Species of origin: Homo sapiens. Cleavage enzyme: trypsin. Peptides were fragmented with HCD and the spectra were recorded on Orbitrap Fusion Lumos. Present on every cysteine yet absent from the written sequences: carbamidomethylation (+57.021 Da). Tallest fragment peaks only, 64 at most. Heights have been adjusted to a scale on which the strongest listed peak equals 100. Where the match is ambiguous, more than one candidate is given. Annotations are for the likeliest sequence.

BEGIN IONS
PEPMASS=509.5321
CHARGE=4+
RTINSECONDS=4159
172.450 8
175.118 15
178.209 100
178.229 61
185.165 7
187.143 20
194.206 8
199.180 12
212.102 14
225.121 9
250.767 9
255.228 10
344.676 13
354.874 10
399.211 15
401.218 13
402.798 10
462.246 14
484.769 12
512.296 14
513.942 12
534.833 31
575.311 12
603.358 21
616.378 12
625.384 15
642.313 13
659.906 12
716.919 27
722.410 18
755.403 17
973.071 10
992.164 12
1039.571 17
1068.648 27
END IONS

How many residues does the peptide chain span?
Residues: 17.

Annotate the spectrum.
y1 = 175.12, y3 = 399.21, y4 = 512.30, y5 = 625.38, y8^2+ = 484.77, y9 = 1039.57, b5 = 642.31, b6 = 755.40, y10-H2O^2+ = 575.31

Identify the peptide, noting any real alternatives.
{"AK[GG]AQELIQATNQILSHR": "99%"}

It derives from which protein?
Splicing factor, arginine/serine-rich 19 (SCAF1, Q9H7N4), residues 1122 to 1138.

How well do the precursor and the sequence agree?
Against the calculated m/z of 509.5315, the error is +1.1 ppm.

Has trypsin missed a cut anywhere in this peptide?
None were missed.